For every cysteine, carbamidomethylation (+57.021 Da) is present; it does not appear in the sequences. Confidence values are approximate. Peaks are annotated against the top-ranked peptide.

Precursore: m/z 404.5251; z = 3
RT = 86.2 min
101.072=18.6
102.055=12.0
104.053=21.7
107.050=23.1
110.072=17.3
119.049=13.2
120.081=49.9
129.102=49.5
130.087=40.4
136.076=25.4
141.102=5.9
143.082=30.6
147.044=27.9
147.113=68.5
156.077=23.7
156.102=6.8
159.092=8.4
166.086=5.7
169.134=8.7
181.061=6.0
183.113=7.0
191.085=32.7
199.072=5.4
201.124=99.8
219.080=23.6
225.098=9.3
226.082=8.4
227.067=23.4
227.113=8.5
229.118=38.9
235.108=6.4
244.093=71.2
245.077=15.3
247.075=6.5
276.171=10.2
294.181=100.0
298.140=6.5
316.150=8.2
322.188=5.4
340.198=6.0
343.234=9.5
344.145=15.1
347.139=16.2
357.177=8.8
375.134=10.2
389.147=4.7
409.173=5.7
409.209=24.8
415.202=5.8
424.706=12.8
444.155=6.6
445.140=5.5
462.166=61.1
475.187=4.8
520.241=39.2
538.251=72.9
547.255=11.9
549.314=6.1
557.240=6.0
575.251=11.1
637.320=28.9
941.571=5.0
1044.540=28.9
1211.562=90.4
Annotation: 147.113 -> y1; 294.181 -> y2; 409.209 -> y3; 538.251 -> y4; 637.320 -> y5; 219.080 -> b2; 347.139 -> b3; 462.166 -> b4; 575.251 -> b5; 129.102 -> y1-H2O; 130.087 -> y1-NH3; 276.171 -> y2-H2O; 520.241 -> y4-H2O; 424.706 -> y7-NH3++; 444.155 -> b4-H2O; 445.140 -> b4-NH3; 557.240 -> b5-H2O; 191.085 -> a2; 547.255 -> a5; 1211.562 -> parent; 201.124 -> int. DL-CO; 227.067 -> int. ED-H2O; 229.118 -> int. DL; 244.093 -> int. QD; 245.077 -> int. ED; 344.145 -> int. VED; 357.177 -> int. QDL; 375.134 -> int. MQD; 101.072 -> Imm-Q; 102.055 -> Imm-E; 104.053 -> Imm-M; 120.081 -> Imm-F
Assignment: SMQDLVEDFK 99%
Modified residues: none | Formula: C52H82N12O19S | Calculated mass: 1210.5540 Da | Cleavages seen: 8 of 9 | Protein match: Keratin, type II cytoskeletal 2 oral (KRT76, Q01546) | Taxon: Homo sapiens | Precursor neutral mass: 1210.553 Da | Residues the ladder does not order: S1-M2

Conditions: The biological source of the sample is Homo sapiens. The proteins were cleaved with trypsin. Method used for fragmentation: HCD.